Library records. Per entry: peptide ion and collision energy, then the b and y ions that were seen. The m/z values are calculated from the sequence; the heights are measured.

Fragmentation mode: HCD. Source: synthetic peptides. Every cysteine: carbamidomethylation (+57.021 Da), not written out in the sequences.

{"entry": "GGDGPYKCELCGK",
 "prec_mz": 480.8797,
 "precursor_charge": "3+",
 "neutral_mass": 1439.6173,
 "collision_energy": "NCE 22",
 "mass_to_charge": [115.05, 147.11, 204.13, 230.08, 239.13, 287.10, 338.16, 364.16, 383.66, 418.17, 447.71, 477.25, 482.70, 529.24, 539.24, 547.21, 577.77, 606.29, 663.79, 675.31, 692.31, 766.32, 835.34, 894.42, 964.38],
 "int": [200, 20, 40, 200, 20, 120, 10, 140, 50, 30, 130, 250, 50, 70, 10, 30, 720, 1000, 650, 20, 40, 60, 20, 10, 30],
 "assignment": ["b2", "y1", "y2", "b3", "y4^2+", "b4", "b7^2+", "y3", "y6^2+", "b8^2+", "y7^2+", "y4", "b9^2+", "y8^2+", "b10^2+", "b6", "y9^2+", "y5", "y11^2+", "b7", "y12^2+", "y6", "b8", "y7", "b9"]}

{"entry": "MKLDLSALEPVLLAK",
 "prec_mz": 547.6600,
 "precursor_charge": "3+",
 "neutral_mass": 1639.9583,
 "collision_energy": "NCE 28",
 "mass_to_charge": [147.11, 218.15, 260.14, 320.72, 331.23, 373.23, 380.21, 436.75, 444.32, 488.25, 501.27, 543.39, 601.34, 640.44, 688.37, 759.41, 769.48, 872.49, 882.57, 953.60, 1001.53],
 "int": [30, 50, 20, 400, 70, 10, 40, 30, 110, 30, 20, 50, 40, 1000, 50, 410, 220, 180, 70, 20, 60],
 "assignment": ["y1", "y2", "b2", "y6^2+", "y3", "b3", "b7^2+", "b8^2+", "y4", "b4", "b9^2+", "y5", "b5", "y6", "b6", "b7", "y7", "b8", "y8", "y9", "b9"]}

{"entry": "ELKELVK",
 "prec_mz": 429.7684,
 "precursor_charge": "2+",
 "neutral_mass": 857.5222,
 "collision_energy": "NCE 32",
 "mass_to_charge": [147.11, 243.13, 246.18, 308.71, 359.27, 365.25, 371.23, 488.31, 500.27, 613.36, 616.40, 712.42, 729.49],
 "int": [1000, 160, 250, 100, 220, 150, 210, 380, 140, 140, 580, 50, 70],
 "assignment": ["y1", "b2", "y2", "y5^2+", "y3", "y6^2+", "b3", "y4", "b4", "b5", "y5", "b6", "y6"]}

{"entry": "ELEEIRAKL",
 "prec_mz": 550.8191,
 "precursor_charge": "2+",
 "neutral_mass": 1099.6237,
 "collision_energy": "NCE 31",
 "mass_to_charge": [132.10, 243.13, 260.20, 331.23, 365.23, 372.18, 429.76, 485.27, 486.30, 487.34, 600.42, 729.46, 770.40, 858.50, 969.54, 971.59],
 "int": [70, 220, 60, 40, 30, 50, 130, 170, 130, 230, 350, 470, 40, 1000, 70, 60],
 "assignment": ["y1", "b2", "y2", "y3", "y6^2+", "b3", "y7^2+", "b8^2+", "y8^2+", "y4", "y5", "y6", "b6", "y7", "b8", "y8"]}

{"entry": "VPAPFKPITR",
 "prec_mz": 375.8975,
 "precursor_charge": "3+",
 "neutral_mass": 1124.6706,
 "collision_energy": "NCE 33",
 "mass_to_charge": [175.12, 197.13, 243.66, 268.17, 276.17, 307.70, 381.24, 389.25, 429.76, 465.28, 486.30, 513.81, 614.40, 761.47, 858.52, 929.56],
 "int": [100, 50, 200, 10, 200, 50, 30, 120, 500, 150, 1000, 20, 260, 190, 170, 20],
 "assignment": ["y1", "b2", "y4^2+", "b3", "y2", "y5^2+", "y6^2+", "y3", "y7^2+", "y8^2+", "y4", "y9^2+", "y5", "y6", "y7", "y8"]}